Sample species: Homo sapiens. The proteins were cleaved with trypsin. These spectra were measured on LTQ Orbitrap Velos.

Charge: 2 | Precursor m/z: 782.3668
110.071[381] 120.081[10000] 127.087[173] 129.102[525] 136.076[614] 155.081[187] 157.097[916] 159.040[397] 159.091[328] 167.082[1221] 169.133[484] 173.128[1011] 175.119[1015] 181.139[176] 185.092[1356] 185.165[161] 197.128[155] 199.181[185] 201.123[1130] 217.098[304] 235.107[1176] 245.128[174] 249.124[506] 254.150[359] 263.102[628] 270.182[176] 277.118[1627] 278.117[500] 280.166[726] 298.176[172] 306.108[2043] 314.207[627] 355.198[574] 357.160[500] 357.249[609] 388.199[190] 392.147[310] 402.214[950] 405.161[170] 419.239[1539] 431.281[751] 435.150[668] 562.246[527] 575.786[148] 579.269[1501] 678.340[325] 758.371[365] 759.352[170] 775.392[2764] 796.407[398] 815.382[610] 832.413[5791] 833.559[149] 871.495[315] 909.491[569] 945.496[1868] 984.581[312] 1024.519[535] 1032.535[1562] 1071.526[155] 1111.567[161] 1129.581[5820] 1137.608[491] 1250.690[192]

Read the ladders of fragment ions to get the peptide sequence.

For precursor m/z 782.3668 and charge 2+: neutral mass 1562.719 Da.

y ladder as read from the C-terminus, with water plus a proton (19.018) as the base:
y1 175.119: +156.101 = R
y3 419.239: +244.120 = possibly F + P, or L/I + M (order not shown)
y4 579.269: +160.030 = C(+57.02)
y5 678.340: +99.071 = V
y6 775.392: +97.052 = P
y7 832.413: +57.021 = G
y8 945.496: +113.083 = L/I
y9 1032.535: +87.039 = S
y10 1129.581: +97.046 = P
Last y ion to MH+: 434.15 = a gap that this step does not resolve

Here is the b series, read from the N-terminus and starting from a proton (1.007):
b1 159.040: +158.033 = D with the terminal +43.01
b2 306.108: +147.068 = F
b3 435.150: +129.042 = E

Together the steps give (carb)-DFEPSLGPVC(cam)[gap 244.120]R, with each open stretch written as its mass. L = Leu or Ile.

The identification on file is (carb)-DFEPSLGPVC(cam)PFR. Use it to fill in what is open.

244.120 = PF (calculated 244.121)
Total: 1562.719 Da calculated, 1562.719 Da from the precursor.

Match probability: 0.90
Assignments:
mz,ion
120.081,immonium F
1129.581,y10
832.413,y7
775.392,y6
306.108,b2
945.496,y8
277.118,int(FE)
1032.535,y9
419.239,y3
579.269,y4
185.092,int(PS)
167.082,int(PS-H2O)
201.123,int(SL)
175.119,y1
173.128,int(SL-CO)
402.214,y3-NH3
157.097,int(PS-CO)
280.166,int(PSL-H2O)
435.150,b3
815.382,y7-NH3
355.198,int(PSLG)
562.246,y4-NH3
249.124,int(FE-CO)
357.160,int(PVC(cam))
169.133,int(PV-CO)
159.040,b1
758.371,y6-NH3
254.150,int(GPV)
678.340,y5
388.199,y6++
155.081,int(GP)
245.128,int(PF)
127.087,int(GP-CO)
298.176,int(PSL)
405.161,int(C(cam)PF)
1111.567,y10-H2O
197.128,int(PV)